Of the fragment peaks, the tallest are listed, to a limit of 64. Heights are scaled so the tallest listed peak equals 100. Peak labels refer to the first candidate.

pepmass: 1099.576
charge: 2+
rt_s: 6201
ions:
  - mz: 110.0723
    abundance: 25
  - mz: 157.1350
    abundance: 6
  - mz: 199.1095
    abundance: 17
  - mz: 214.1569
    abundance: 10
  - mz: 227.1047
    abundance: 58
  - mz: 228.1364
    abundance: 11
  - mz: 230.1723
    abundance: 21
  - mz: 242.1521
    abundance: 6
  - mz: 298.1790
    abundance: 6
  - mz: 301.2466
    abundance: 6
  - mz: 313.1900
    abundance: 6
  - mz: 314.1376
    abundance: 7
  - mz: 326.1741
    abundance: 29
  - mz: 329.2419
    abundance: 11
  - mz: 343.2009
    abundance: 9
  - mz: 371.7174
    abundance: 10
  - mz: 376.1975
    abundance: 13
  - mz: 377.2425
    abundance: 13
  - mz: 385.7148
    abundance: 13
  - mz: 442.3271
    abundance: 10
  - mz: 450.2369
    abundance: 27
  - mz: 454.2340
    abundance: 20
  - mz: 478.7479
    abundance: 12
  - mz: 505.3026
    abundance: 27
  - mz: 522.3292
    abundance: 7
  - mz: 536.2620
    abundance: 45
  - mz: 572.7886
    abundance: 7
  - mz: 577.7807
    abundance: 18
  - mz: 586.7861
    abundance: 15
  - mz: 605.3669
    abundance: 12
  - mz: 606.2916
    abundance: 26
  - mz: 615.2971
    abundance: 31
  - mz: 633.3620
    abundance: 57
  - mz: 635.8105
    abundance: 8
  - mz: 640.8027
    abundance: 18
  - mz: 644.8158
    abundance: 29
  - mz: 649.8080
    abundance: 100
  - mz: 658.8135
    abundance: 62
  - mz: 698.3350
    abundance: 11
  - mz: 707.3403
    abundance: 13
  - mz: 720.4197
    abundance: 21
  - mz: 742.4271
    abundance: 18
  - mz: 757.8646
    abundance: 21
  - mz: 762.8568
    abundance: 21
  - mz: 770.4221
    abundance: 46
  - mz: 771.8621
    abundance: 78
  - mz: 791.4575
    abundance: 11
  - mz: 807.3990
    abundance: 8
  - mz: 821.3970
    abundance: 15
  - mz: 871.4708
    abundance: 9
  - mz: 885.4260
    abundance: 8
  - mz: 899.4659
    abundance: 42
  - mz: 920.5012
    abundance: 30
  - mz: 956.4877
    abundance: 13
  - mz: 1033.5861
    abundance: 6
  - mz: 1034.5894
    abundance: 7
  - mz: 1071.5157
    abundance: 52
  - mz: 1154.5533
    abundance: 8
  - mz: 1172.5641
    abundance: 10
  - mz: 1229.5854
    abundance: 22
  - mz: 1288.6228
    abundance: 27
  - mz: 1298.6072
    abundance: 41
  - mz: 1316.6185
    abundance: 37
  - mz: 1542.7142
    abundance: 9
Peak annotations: b1 +(tmt)-F (377.2425), b2 +Q (505.3026), b3 +Q (633.3620), b4 +H (770.4221), b5 +E (899.4659), b6 +G (956.4877), b7 +D (1071.5157), b8 +T (1172.5641), b9 +G (1229.5854), b9(2+) (615.2971), b10 +S (1316.6185), b10(2+) (658.8135), b11(2+) +P (707.3403), b12 +E (1542.7142), b12(2+) (771.8621), b13(2+) +V (821.3970), b14(2+) +Q (885.4260), b8-H2O (1154.5533), b9-H2O(2+) (606.2916), b10-H2O (1298.6072), b10-H2O(2+) (649.8080), b11-H2O(2+) (698.3350), b12-H2O(2+) (762.8568), a3 (605.3669), a4 (742.4271), a5 (871.4708), a10 (1288.6228), int. PE-CO (199.1095), int. QI-CO (214.1569), int. PE (227.1047), int. VQ (228.1364), int. QI (242.1521), int. QIA (313.1900), int. SPE (314.1376), int. PEV (326.1741), int. PEVQ (454.2340), imm H (110.0723), cleaved tag (230.1723)
Proposed peptide: (tmt)-FQQHEGDTGSPEVQIALL
P(correct): 0.99
Elemental formula: C94[13C]4H153N24[15N]O32
Calculated mass: 2197.1218 Da
Intensity explained: 73%
Bonds covered: 14 of 17
From protein: Small ribosomal subunit protein uS15 (rpsO, Q24UJ1)
Organism: Desulfitobacterium hafniense
Precursor neutral mass: 2197.137 Da
Peptide ends: one end was not made by the enzyme

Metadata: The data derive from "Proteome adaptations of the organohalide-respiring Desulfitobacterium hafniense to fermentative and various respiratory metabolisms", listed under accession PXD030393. Sample origin: Desulfitobacterium hafniense DCB-2. The sample: strain: DCB-2; material: cells; extract: OFF-Gel peptide fraction; fraction: 01. Digestion of the proteins employed trypsin. Acquisition details: instrument Orbitrap Fusion Lumos, fragmentation HCD.